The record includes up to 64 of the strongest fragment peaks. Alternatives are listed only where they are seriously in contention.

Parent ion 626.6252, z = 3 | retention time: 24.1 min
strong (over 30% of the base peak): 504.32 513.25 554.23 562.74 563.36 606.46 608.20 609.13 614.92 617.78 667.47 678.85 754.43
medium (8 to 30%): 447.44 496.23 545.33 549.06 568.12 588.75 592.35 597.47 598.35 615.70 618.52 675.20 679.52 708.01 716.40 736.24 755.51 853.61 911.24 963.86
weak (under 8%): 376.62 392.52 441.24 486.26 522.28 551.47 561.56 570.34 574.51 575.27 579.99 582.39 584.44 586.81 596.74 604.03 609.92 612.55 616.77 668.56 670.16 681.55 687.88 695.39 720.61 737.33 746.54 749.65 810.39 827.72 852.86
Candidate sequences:
1. QGDHC[+57.0215]VLTNVSYGGTNR (firm)
Mods: carbamidomethylation on C5
Formula: C76H120N26O28S
Neutral mass: 1876.854 Da
Peak assignments: y5 504.32; y6 +Y 667.47; y7 +S 754.43; y8 +V 853.61; b7 810.39; b9 2+ +TN 513.25; b10 2+ +V 562.74; b11 2+ +S 606.46; b12 2+ +Y 687.88; b13 2+ +G 716.40; y5-H2O 486.26; b11-H2O 2+ 597.47; y4 or b8-H2O 2+ 447.44; y6 iso1 668.56; y7 iso1 755.51

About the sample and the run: The sample: organism: Thraustochytrium sp; strain: ATCC 26185; material: cells; treatment: NaCl 0 g/L. Cleavage enzyme: trypsin. The peptide ions were fragmented by CID. MS2 resolution: low (0.5 m/z tolerance).